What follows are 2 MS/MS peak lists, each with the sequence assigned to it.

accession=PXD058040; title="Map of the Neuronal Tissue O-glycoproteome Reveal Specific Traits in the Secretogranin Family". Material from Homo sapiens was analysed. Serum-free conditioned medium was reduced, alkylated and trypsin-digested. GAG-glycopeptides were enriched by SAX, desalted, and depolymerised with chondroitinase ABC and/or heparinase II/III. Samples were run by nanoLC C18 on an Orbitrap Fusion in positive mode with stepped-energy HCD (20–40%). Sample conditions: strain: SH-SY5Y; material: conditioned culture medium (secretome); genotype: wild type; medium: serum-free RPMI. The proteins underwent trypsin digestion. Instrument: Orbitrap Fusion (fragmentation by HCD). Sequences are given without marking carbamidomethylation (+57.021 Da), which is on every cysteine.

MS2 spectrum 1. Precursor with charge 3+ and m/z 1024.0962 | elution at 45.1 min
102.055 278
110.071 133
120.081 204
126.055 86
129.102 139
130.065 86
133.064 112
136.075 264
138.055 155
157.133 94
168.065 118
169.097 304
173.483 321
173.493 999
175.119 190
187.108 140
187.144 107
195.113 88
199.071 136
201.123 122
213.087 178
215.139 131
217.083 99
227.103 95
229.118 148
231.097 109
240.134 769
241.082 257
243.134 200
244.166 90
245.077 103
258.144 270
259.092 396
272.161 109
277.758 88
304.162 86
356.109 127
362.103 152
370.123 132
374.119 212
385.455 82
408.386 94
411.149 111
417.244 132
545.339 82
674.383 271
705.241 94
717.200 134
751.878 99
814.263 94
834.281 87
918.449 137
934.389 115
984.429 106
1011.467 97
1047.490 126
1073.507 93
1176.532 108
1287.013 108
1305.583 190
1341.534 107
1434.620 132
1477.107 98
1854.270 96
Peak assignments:
imm. E	102.055
b2-H2O	169.097
y1	175.119
b2	187.108
b3-H2O	240.134
b3	258.144
int(SAL)	272.161
y2	304.162
int(EED-H2O)	356.109
int(DMD)	362.103
int(EED)	374.119
y3	417.244
y4	545.339
y5	674.383
y7	918.449
y8	1047.490
y9	1176.532
y10	1305.583
y22-H2O(2+)	1341.534
y11	1434.620
y25-H2O(2+)	1477.107
Candidate: VSALEEDMDDVESSEEEEEEDEKLER
Estimated probability: 90%
Chemical formula: C122H192N30O60S | Monoisotopic mass: 3069.2616 Da | Source protein: Pre-mRNA-splicing factor 38A (PRPF38A, Q8NAV1) | Observed mass: 3069.267 Da

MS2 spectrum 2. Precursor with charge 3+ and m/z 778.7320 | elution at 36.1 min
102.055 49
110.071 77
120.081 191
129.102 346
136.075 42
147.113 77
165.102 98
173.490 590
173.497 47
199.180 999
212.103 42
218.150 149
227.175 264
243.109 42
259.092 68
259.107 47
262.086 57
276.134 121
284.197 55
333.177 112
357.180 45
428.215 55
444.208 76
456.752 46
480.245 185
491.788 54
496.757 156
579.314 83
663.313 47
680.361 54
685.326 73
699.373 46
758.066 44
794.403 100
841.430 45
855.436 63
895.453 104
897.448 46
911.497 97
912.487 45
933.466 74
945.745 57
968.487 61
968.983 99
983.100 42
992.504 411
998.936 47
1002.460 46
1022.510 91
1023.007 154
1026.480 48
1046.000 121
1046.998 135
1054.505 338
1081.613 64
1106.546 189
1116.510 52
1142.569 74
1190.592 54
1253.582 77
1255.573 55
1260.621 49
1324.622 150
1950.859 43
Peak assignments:
imm. F	120.081
y1-H2O	129.102
y1	147.113
a2	199.180
int(NP)	212.103
y2	218.150
b2	227.175
int(NQ)	243.109
int(M[+15.9949]N)	262.086
b3	284.197
y3	333.177
int(IGDA)	357.180
y4	480.245
y9(2+)	496.757
y5	579.314
y6	680.361
y7	794.403
y8	895.453
y16(2+)	897.448
b9	911.497
y18(2+)	968.487
y18(2+) isotope	968.983
y9	992.504
y20-CH4SO(2+)	1022.510
y20-CH4SO(2+) isotope	1023.007
y20-NH3(2+)	1046.000
y20(2+)	1054.505
y10	1106.546
y11	1253.582
y12-CH4SO	1260.621
y12	1324.622
Candidate: LIGDAAKNQVAM[+15.9949]NPTNTVFDAK
Estimated probability: 99%
Chemical formula: C100H164N28O34S | Monoisotopic mass: 2333.1685 Da | Source protein: Heat shock cognate 71 kDa protein (HSPA8, P11142) | Observed mass: 2333.174 Da